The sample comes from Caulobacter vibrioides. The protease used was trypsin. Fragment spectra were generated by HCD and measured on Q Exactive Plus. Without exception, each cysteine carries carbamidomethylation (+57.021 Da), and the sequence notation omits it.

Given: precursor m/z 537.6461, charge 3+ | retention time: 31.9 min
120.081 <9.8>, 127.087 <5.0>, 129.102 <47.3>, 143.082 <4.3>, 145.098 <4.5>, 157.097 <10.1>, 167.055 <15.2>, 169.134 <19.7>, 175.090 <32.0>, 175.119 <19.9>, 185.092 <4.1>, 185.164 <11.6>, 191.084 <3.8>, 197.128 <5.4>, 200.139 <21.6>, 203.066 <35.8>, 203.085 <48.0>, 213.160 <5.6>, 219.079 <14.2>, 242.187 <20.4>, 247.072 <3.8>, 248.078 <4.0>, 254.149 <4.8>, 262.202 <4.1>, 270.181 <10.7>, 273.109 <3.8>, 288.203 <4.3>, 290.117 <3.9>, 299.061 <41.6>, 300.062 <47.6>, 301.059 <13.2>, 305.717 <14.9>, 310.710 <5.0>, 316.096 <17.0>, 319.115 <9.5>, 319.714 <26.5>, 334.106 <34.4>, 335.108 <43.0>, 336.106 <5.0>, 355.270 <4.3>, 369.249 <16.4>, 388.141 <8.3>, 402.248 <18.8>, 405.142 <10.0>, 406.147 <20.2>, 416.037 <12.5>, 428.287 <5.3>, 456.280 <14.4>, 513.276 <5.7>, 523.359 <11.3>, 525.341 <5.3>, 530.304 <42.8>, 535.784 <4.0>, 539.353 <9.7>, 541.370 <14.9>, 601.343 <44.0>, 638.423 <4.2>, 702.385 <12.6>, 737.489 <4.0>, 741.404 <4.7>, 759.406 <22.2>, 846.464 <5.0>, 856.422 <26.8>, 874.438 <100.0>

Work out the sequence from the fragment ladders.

The precursor has m/z 537.6461 and charge 3+, which gives a neutral mass of 1609.916 Da.

The y series goes from the C-terminus, and its starting value is water plus a proton (19.018):
y1 175.119: +156.101 = R
y2 288.203: +113.084 = L/I
y3 402.248: +114.045 = N
y4 530.304: +128.056 = Q
y5 601.343: +71.039 = A
y6 702.385: +101.042 = T
y7 759.406: +57.021 = G
y8 874.438: +115.032 = tentatively D
Between the last y ion and the whole peptide (MH+): 736.49 = an unresolved gap

b ladder as read from the N-terminus, with a proton (1.007) as the base:
b2 242.187: +241.180 = tentatively K + L/I, order unknown
b3 355.270: +113.083 = L/I
b5 541.370: +186.100 = tentatively S + V, order unknown
b6 638.423: +97.053 = P
b7 737.489: +99.066 = V

What the steps support is {241.180}L{186.100}PV{115.032}GTAQNLR; they leave the rest open. L is written for L/I.

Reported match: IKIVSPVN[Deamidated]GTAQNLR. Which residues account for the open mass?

- IK: calculated 241.179, observed 241.180
- VS: calculated 186.100, observed 186.100
- N[Deamidated]: calculated 115.027, observed 115.032
Peptide mass: 1609.915 Da (calculated).

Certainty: 0.99
Identified fragments:
175.119,y1
288.203,y2
402.248,y3
530.304,y4
601.343,y5
702.385,y6
759.406,y7
874.438,y8
535.784,y10++
242.187,b2
355.270,b3
541.370,b5
638.423,b6
319.714,b6++
737.489,b7
369.249,b7++
513.276,y4-NH3
741.404,y7-H2O
856.422,y8-H2O
169.134,b3-H2O++
523.359,b5-H2O
310.710,b6-H2O++
157.097,internal SP-CO
185.092,internal SP
185.164,internal IV-CO
197.128,internal PV
213.160,internal IV
428.287,internal KIVS